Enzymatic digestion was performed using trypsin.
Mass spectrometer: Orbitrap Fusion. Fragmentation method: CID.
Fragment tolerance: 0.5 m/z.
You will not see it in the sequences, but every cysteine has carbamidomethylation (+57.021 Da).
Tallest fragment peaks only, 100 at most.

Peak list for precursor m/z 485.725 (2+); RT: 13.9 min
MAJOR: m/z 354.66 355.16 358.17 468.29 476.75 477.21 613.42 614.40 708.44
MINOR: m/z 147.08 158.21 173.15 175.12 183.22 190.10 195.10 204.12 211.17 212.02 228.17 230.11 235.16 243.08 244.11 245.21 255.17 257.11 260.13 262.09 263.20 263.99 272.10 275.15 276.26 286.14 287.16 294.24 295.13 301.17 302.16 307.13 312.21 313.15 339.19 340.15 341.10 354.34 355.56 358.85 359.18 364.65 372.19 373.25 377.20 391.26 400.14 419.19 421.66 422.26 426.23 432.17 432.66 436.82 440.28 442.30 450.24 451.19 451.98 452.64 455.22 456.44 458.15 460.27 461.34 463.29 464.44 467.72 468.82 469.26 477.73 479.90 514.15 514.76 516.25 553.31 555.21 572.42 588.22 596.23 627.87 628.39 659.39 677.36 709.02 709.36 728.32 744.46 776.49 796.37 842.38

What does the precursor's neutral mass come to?
Computed: 969.435 Da. Method: (m/z − 1.00728) × 2.

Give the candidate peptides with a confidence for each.
AGNDPGFHR
Probability: 99%

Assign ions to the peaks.
y1 +R = 175.12, y2 +H = 312.21, y4 +GF = 516.25, y5 +P = 613.42, y7 +ND = 842.38, b3 +AGN = 243.08, b4 +D = 358.17, b5 +P = 455.22, b7 +GF = 659.39, b8 +H = 796.37, b4-H2O = 340.15, b4-NH3 = 341.10, precursor-H2O^2 = 477.21, y5 iso1 = 614.40

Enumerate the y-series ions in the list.
y1, y2, y4, y5 and y7.

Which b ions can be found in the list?
b3, b4, b5, b7 and b8.

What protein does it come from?
Calcineurin-like phosphoesterase domain-containing protein (AB1Y20_015068, A0AB34JXC5), residues 366 to 374.

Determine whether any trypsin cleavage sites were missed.
No, none.